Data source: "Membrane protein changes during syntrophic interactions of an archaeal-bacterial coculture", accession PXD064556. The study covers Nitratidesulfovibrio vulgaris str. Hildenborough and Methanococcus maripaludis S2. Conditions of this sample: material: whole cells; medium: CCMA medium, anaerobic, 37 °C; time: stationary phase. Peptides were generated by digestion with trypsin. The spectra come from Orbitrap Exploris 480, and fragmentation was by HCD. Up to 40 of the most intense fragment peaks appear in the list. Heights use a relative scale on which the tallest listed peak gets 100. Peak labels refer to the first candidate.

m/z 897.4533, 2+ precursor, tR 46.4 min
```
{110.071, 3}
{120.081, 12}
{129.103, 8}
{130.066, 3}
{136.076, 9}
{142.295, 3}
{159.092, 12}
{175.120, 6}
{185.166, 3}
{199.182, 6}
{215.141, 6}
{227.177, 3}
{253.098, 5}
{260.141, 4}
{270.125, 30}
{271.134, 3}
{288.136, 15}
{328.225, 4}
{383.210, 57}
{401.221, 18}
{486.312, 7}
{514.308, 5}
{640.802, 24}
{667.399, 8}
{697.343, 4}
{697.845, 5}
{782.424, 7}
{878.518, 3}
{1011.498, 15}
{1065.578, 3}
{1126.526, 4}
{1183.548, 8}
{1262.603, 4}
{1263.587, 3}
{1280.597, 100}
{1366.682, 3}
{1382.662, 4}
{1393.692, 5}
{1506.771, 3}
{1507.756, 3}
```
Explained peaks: 120.081 = imm(F), 159.092 = imm(W), 175.120 = y1, 199.182 = int. LL-CO, 215.141 = int. TL, 227.177 = int. LL, 260.141 = a2, 270.125 = b2-H2O, 288.136 = b2, 328.225 = int. TLL, 383.210 = b3-H2O, 401.221 = b3, 486.312 = a4, 514.308 = b4, 640.802 = y12++, 667.399 = y5, 697.343 = y13++, 697.845 = y13++ iso1, 782.424 = y6, 1011.498 = y9, 1126.526 = y10, 1183.548 = y11, 1262.603 = y12-H2O, 1263.587 = y12-NH3, 1280.597 = y12, 1393.692 = y13, 1506.771 = y14
Match: WTLLPGDGGDDFVVFR
Certainty: 99%
Other candidates: none close
Mods: none; Calculated mass: 1792.8784 Da; Precursor error: +7.6 ppm; Intensity explained: 88%; Bond coverage: 9 of 15; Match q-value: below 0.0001; Protein's organism: Nitratidesulfovibrio vulgaris; Neutral mass: 1792.892 Da